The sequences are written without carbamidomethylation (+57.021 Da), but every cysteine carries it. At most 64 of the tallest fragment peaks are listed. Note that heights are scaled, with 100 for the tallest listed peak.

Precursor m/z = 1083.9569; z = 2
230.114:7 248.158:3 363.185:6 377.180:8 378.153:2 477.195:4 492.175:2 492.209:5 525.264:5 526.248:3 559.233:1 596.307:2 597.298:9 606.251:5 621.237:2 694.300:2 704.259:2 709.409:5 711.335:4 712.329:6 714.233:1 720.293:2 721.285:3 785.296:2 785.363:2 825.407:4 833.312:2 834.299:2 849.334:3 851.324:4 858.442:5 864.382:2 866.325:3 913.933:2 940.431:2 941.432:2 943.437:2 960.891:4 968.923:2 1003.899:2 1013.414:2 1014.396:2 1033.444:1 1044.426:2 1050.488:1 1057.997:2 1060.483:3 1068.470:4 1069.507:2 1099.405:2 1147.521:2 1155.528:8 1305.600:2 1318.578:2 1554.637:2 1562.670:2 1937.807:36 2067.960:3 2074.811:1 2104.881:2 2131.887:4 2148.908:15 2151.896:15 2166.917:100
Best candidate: TQFN[+0.9840]NNEYSQDLDAYN[+0.9840]TK - 95%
Precursor error: -1.5 ppm
Bonds covered: 15 of 17
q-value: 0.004
Species: Homo sapiens
Assignments: b2 = 230.114; y2 = 248.158; y3 = 363.185; b3 = 377.180; b4 = 492.209; y4 = 526.248; y5 = 597.298; b5 = 606.251; y6-18 = 694.300; b6 = 720.293; y7 = 825.407; b7 = 849.334; y8 = 940.431; y16-17^2+ = 960.891; y17^2+ = 1033.444; y9-18 = 1050.488; y9 = 1068.470; y10 = 1155.528; y11 = 1318.578; y16 = 1937.807; parent = 2166.917

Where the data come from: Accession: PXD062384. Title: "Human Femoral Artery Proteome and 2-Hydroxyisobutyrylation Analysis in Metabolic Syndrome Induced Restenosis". In terms of species, the sample is from Homo sapiens. Proteins were cut into peptides with trypsin. These spectra were measured on timsTOF Pro. Processing: isotope clusters collapsed and converted to charge 1; other peaks left as measured.